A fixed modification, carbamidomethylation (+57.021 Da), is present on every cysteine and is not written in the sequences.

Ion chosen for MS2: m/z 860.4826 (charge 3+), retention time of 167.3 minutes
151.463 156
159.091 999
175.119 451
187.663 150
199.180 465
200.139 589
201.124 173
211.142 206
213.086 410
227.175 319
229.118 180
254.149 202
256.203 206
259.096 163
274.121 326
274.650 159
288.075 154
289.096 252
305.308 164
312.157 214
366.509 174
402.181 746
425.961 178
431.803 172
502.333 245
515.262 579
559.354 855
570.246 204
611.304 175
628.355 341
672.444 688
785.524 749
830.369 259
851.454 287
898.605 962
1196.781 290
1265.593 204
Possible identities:
1. LCQILPDVEEWGQILLIGTLLR | 99%
Calculated monoisotopic mass: 2578.4193 Da | Intensity explained: 72% | Bond coverage: 11 of 21 | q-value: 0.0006 | Residues the ladder does not order: L1-C2, P6-W11, G12-I14, T19-L21
Matched peaks:
W immonium	159.091
y(1)	175.119
int(IL-CO)	199.180
int(VE-CO)	201.124
int(LP)	211.142
int(PD)	213.086
int(IL)	227.175
int(VE)	229.118
b(2)	274.121
int(CQ)	289.096
int(PDV)	312.157
b(3)	402.181
y(4)	502.333
b(4)	515.262
y(5)	559.354
b(5)	628.355
y(6)	672.444
y(7)	785.524
y(8)	898.605
y(11)	1196.781

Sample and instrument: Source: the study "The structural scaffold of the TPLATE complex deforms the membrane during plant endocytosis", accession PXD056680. The sample comes from Arabidopsis thaliana. The proteins had been digested by trypsin.